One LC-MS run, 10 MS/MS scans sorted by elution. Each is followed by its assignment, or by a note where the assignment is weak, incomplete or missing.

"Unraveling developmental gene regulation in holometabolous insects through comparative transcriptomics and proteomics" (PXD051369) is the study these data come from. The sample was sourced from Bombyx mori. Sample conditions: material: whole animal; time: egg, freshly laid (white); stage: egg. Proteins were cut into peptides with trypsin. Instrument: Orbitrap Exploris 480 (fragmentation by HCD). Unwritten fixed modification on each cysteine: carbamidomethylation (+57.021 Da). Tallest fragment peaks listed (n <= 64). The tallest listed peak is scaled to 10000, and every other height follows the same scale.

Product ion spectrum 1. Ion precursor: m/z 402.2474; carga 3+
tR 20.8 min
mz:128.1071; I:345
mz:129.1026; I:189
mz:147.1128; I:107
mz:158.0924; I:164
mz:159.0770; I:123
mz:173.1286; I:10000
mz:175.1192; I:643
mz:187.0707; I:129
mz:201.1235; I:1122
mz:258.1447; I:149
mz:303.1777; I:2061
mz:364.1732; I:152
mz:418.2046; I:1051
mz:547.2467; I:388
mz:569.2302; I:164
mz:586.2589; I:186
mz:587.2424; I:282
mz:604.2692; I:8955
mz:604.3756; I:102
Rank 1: unidentified
Observed mass: 1203.720 Da

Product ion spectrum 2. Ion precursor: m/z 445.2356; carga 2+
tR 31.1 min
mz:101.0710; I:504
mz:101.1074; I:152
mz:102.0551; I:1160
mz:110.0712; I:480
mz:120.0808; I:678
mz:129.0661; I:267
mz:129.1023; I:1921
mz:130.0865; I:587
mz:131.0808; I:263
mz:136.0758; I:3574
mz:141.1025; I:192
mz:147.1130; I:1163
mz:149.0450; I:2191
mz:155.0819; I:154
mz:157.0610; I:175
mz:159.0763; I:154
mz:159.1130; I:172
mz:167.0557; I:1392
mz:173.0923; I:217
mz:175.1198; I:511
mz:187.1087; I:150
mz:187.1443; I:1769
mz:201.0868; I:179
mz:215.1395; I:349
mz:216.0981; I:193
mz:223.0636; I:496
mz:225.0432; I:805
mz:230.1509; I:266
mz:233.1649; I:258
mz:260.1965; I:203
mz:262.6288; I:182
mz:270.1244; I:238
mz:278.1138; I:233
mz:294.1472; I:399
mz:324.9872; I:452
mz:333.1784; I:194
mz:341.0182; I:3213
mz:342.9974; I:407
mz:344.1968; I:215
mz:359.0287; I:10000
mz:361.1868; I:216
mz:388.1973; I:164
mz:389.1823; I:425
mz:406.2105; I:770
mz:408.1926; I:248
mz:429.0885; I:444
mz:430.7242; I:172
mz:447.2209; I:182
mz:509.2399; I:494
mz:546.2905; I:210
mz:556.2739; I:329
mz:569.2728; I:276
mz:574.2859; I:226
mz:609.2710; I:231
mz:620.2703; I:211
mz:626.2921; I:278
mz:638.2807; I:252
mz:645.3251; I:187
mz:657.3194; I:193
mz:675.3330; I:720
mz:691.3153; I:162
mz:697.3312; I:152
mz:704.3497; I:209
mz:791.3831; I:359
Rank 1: TLEVNGEK
Probability correct: 0.85
Other contenders: nothing close
Error: +1.6 ppm
Observed mass: 888.457 Da
Order not shown by the fragments: T1-L2, G6-E7
Fragment matches: 101.1074 imm(K), 102.0551 imm(E), 129.1023 y1-H2O, 130.0865 y1-NH3, 147.1130 y1, 187.1443 a2, 215.1395 b2, 333.1784 y3, 447.2209 y4, 546.2905 y5, 657.3194 y6-H2O, 675.3330 y6
Another precursor seems to contribute: KYNYGAETNM(ox)K (3+), giving 294.1472 y2, 406.2105 b3, 408.1926 y3, 509.2399 y4, 569.2728 b4, 626.2921 b5, 638.2807 y5, 697.3312 b6

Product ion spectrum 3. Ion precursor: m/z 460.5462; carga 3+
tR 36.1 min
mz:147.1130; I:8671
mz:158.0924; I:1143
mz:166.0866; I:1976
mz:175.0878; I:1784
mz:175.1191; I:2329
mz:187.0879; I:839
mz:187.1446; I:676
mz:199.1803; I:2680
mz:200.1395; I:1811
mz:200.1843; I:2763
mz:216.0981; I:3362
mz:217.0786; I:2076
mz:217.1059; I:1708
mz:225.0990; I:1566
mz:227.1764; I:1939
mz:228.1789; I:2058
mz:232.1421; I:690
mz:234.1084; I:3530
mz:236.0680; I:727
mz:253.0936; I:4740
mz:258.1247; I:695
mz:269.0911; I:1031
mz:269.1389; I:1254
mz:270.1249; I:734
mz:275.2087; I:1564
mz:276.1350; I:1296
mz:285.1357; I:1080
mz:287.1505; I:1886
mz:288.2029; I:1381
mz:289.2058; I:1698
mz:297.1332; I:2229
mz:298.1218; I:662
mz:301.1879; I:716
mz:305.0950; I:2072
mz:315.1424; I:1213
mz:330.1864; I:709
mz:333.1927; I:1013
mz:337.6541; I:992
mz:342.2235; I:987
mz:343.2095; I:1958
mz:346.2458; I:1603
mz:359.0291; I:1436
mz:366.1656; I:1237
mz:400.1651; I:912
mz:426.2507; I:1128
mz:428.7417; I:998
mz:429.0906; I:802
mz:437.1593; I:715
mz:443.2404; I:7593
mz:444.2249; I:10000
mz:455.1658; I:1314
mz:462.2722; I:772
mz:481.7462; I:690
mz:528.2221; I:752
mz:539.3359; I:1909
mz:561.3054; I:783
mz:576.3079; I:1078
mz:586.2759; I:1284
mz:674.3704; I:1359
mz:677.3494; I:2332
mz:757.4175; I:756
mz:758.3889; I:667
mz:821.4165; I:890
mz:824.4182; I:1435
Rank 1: not identified
Observed mass: 1378.617 Da

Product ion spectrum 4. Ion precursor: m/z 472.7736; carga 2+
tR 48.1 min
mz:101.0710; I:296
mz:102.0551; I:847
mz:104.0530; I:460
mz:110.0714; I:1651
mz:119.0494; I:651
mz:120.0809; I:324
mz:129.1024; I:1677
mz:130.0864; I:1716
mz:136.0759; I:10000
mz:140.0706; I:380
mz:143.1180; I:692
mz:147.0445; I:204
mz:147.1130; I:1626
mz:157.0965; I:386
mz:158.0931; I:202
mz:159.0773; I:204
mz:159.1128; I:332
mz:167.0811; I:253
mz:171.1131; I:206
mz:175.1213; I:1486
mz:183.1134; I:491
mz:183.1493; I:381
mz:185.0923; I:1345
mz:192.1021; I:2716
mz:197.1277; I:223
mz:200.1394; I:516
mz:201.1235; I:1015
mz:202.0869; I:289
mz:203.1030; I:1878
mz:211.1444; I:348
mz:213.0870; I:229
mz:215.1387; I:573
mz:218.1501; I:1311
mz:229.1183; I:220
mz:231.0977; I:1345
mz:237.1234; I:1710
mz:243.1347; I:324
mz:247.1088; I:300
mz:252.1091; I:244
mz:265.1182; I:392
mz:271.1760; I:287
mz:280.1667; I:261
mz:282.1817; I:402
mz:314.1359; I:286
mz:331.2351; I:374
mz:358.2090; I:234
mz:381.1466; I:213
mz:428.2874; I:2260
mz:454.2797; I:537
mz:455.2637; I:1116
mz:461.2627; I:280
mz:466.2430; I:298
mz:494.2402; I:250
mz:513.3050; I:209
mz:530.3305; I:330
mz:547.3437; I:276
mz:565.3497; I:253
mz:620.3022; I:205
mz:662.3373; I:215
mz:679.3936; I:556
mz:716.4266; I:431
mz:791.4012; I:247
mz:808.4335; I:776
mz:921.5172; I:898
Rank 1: EVSVQALAK
Probability correct: 0.85
Other contenders: nothing close
Error: -1.3 ppm
Observed mass: 943.533 Da
Order not shown by the fragments: E1-V2, S3-V4, Q5-A6
Fragment matches: 101.0710 imm(Q), 102.0551 a1, 129.1024 y1-H2O, 130.0864 y1-NH3, 147.1130 y1, 200.1394 y2-H2O, 201.1235 a2, 218.1501 y2, 229.1183 b2, 331.2351 y3, 513.3050 y5-NH3, 530.3305 y5, 716.4266 y7
Another precursor seems to contribute: YTTELENHPLAK (3+), giving 265.1182 b2, 428.2874 y4, 565.3497 y5, 679.3936 y6, 808.4335 y7, 921.5172 y8

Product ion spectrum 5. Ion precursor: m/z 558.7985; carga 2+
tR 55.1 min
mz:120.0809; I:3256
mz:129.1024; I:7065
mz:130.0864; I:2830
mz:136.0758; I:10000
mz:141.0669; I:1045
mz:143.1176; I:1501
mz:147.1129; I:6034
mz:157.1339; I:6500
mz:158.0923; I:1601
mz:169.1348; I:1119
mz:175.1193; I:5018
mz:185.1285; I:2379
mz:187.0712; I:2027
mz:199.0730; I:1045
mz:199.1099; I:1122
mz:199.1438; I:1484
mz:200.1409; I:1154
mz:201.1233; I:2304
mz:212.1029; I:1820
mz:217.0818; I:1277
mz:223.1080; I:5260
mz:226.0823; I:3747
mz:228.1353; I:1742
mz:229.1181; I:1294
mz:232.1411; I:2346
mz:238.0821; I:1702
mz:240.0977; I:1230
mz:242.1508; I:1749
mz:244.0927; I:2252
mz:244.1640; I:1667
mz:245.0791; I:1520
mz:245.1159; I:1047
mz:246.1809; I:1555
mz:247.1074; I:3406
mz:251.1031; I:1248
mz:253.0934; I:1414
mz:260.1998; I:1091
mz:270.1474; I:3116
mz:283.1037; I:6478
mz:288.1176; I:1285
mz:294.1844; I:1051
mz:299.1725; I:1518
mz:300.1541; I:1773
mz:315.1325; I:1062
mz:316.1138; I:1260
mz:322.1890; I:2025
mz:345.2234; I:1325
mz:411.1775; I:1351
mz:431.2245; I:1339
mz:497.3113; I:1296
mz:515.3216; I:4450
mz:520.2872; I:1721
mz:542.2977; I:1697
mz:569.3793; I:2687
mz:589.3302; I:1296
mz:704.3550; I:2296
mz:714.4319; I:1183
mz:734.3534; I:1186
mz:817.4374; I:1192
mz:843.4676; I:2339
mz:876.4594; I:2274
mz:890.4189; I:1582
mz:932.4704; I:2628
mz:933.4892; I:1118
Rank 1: ALDIDTNQVK
Probability correct: 0.95
Other contenders: nothing close
Error: +0.2 ppm
Observed mass: 1115.582 Da
Order not shown by the fragments: A1-L2, T6-Q8
Fragment matches: 129.1024 y1-H2O, 130.0864 y1-NH3, 147.1129 y1, 157.1339 a2, 185.1285 b2, 246.1809 y2, 300.1541 b3, 589.3302 y5, 704.3550 y6, 817.4374 y7, 932.4704 y8

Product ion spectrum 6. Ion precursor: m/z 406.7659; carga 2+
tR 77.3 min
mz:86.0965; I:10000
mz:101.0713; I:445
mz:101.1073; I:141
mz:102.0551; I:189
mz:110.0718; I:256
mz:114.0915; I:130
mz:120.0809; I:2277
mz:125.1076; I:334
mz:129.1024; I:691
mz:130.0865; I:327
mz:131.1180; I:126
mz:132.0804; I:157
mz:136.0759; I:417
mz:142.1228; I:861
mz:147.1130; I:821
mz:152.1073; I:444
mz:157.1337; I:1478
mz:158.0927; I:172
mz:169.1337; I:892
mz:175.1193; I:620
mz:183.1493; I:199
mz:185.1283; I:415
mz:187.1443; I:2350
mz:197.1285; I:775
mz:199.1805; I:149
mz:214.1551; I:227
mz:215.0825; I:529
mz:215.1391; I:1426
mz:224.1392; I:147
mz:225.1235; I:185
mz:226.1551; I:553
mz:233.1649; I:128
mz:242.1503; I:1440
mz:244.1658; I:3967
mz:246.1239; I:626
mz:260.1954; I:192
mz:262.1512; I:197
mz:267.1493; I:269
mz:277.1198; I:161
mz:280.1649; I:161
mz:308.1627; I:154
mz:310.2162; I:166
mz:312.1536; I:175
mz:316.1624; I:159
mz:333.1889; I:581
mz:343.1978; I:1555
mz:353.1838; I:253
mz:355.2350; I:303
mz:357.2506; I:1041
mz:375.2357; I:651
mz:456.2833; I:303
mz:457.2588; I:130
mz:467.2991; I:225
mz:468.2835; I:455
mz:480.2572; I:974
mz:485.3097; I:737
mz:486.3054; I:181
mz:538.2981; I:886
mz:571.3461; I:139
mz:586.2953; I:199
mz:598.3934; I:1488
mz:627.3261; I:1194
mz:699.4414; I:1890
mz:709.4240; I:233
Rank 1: LTIQLPK
Probability correct: 0.95
Other contenders: nothing close
Error: +0.6 ppm
Observed mass: 811.517 Da
Order not shown by the fragments: none
Fragment matches: 86.0965 imm(L/I), 101.0713 imm(Q), 101.1073 imm(K), 129.1024 y1-H2O, 130.0865 y1-NH3, 147.1130 y1, 187.1443 a2, 197.1285 b2-H2O, 214.1551 int(IQ-CO), 215.1391 b2, 226.1551 y2-H2O, 242.1503 int(IQ), 244.1658 y2, 310.2162 b3-H2O, 343.1978 int(TIQ), 355.2350 int(IQL), 357.2506 y3, 456.2833 b4, 467.2991 y4-H2O, 468.2835 y4-NH3, 485.3097 y4, 598.3934 y5, 699.4414 y6

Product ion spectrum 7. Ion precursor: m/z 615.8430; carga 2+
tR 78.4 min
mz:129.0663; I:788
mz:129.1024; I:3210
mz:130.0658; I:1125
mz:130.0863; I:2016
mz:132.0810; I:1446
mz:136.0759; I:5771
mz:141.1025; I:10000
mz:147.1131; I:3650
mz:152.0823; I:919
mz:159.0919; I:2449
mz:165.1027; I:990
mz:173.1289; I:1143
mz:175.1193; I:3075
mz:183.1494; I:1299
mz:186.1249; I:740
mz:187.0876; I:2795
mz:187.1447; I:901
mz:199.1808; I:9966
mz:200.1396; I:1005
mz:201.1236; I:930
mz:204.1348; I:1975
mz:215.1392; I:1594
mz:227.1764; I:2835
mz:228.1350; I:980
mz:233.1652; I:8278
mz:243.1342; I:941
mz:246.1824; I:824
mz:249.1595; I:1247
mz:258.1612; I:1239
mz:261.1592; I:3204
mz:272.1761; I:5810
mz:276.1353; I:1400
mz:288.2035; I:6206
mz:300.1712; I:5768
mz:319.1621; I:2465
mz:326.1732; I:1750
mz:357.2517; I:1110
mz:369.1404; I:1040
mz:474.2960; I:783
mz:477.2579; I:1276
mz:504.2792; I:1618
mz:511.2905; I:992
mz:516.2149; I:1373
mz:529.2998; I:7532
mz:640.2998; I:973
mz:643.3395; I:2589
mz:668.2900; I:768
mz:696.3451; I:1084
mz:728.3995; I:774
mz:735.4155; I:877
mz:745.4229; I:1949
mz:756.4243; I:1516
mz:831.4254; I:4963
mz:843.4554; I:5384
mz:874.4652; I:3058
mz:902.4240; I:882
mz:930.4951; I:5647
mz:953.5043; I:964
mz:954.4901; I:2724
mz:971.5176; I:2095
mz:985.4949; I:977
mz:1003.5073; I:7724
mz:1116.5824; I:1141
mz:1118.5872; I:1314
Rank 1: unassigned
Observed mass: 1229.671 Da
A peptide near this m/z would explain some peaks: IFQSLNPIDGK (2+), giving 147.1131 y1, 204.1348 y2, 261.1592 b2, 319.1621 y3, 529.2998 y5, 643.3395 y6, 756.4243 y7, 843.4554 y8, 971.5176 y9, 1118.5872 y10

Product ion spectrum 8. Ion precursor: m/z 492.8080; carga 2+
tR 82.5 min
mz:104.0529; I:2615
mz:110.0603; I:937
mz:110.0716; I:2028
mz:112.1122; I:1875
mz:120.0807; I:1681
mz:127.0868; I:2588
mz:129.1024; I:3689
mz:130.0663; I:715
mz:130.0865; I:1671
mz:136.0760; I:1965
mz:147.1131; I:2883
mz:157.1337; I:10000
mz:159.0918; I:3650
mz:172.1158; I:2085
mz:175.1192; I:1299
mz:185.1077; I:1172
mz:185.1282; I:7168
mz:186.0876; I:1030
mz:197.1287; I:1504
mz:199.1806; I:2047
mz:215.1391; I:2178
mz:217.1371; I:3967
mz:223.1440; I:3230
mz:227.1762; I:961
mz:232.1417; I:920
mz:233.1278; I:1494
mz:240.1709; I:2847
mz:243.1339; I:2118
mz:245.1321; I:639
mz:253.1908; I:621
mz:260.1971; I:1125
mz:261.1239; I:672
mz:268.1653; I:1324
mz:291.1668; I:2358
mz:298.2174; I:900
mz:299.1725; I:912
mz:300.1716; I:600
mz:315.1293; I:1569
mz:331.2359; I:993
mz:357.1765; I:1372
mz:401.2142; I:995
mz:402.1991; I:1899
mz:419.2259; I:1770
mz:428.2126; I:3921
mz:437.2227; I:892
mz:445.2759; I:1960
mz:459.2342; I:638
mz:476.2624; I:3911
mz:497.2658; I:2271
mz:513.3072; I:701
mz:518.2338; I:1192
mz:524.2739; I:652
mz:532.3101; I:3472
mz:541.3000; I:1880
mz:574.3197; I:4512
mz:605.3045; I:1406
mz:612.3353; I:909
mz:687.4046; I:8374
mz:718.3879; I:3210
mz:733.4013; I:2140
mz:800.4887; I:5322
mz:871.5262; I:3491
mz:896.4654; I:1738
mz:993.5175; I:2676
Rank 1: LAILENAIK
Probability correct: 0.99
Other contenders: nothing close
Error: -0.1 ppm
Observed mass: 983.601 Da
Order not shown by the fragments: none
Fragment matches: 129.1024 y1-H2O, 130.0865 y1-NH3, 147.1131 y1, 157.1337 a2, 185.1282 b2, 223.1440 y4^2+, 260.1971 y2, 299.1725 int(NAI), 315.1293 int(ENA), 331.2359 y3, 357.1765 int(LEN), 428.2126 int(LENA), 445.2759 y4, 574.3197 y5, 687.4046 y6, 800.4887 y7, 871.5262 y8

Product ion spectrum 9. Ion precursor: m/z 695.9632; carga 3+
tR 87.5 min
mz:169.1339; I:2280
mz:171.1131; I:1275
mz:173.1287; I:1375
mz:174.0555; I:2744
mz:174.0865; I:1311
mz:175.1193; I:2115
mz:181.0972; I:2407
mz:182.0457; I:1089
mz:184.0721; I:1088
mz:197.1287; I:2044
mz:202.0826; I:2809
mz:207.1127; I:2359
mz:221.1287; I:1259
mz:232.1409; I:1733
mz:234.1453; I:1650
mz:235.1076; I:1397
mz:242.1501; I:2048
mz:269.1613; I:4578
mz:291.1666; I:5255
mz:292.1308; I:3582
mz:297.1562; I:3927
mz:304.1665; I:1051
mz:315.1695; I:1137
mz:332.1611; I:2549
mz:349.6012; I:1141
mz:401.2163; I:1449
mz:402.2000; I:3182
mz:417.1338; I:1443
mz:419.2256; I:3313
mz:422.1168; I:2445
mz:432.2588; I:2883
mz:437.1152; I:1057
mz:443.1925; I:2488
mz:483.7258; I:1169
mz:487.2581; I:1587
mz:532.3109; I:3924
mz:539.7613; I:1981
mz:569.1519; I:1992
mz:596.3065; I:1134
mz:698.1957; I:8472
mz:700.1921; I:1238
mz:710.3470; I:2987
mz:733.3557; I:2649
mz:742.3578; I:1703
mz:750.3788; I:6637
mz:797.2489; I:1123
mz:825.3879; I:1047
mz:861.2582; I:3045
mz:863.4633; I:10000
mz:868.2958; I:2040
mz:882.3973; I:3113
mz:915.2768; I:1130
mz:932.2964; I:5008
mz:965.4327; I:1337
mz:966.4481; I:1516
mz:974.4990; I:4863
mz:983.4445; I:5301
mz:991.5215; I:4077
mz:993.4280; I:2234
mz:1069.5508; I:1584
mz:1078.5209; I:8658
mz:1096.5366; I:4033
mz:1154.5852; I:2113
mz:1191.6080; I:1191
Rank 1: no peptide assigned
Observed mass: 2084.868 Da

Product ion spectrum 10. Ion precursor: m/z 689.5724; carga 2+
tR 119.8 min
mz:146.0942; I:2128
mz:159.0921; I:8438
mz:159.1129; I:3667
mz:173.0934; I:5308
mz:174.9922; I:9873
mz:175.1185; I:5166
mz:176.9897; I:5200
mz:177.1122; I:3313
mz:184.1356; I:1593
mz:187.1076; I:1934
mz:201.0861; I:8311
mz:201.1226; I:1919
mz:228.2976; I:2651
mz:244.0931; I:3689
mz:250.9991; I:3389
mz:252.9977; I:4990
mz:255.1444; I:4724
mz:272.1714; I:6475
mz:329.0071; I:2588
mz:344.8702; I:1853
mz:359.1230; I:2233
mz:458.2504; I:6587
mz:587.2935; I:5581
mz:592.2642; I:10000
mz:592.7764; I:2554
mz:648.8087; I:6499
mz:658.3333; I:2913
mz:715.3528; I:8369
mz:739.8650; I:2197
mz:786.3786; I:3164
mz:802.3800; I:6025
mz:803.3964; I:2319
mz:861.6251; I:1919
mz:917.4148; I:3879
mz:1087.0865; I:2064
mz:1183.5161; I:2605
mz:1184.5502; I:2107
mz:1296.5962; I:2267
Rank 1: no confident match
Observed mass: 1377.130 Da